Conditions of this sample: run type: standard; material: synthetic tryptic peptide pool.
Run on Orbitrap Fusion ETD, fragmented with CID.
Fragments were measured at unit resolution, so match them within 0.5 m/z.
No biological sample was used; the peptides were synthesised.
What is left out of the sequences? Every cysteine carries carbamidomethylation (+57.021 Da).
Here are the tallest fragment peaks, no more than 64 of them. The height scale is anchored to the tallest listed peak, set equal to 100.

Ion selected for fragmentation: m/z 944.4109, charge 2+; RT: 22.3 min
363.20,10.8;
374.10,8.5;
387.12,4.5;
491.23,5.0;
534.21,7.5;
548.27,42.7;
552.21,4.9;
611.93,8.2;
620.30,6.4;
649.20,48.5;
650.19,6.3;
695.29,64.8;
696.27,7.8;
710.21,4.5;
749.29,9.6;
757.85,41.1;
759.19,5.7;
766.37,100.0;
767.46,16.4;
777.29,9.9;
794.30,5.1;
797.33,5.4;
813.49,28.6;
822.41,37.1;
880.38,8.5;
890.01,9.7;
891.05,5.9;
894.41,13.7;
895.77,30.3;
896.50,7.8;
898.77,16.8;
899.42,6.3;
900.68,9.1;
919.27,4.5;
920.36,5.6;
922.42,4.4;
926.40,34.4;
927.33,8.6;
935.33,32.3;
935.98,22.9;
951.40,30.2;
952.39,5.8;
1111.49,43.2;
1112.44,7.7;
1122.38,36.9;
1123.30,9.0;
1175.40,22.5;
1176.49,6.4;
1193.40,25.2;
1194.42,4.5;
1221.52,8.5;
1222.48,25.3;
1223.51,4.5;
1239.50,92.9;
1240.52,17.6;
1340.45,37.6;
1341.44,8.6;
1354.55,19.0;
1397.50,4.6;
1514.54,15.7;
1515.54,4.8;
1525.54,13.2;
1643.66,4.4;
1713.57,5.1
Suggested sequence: PFECDQCGKAFGQSTR 0.99
Mass error: +1.7 ppm; Cleavages seen: 14 of 15; Observed mass: 1886.807 Da; Order not fixed by the main ion series: S14-T15
Labelled peaks:
m/z 363.20: y3
m/z 374.10: b3
m/z 491.23: y4
m/z 534.21: b4
m/z 548.27: y5
m/z 620.30: y11^2+
m/z 649.20: b5
m/z 650.19: b5 iso1
m/z 695.29: y6
m/z 696.27: y6 iso1
m/z 749.29: y7-17 or a6
m/z 757.85: y13^2+
m/z 759.19: b6-18
m/z 766.37: y7
m/z 767.46: y7 iso1
m/z 777.29: b6
m/z 813.49: y14-18^2+
m/z 822.41: y14^2+
m/z 894.41: y8
m/z 895.77: y15^2+
m/z 919.27: b7-18
m/z 920.36: b7-17
m/z 935.33: p-18^2+
m/z 951.40: y9
m/z 952.39: y9 iso1
m/z 1111.49: y10
m/z 1112.44: y10 iso1
m/z 1122.38: b9
m/z 1123.30: b9 iso1
m/z 1175.40: b10-18
m/z 1193.40: b10
m/z 1194.42: b10 iso1
m/z 1221.52: y11-18
m/z 1222.48: y11-17
m/z 1223.51: y11-17 iso1
m/z 1239.50: y11
m/z 1240.52: y11 iso1
m/z 1340.45: b11
m/z 1341.44: b11 iso1
m/z 1354.55: y12
m/z 1397.50: b12
m/z 1514.54: y13
m/z 1515.54: y13 iso1
m/z 1525.54: b13
m/z 1643.66: y14
m/z 1713.57: b15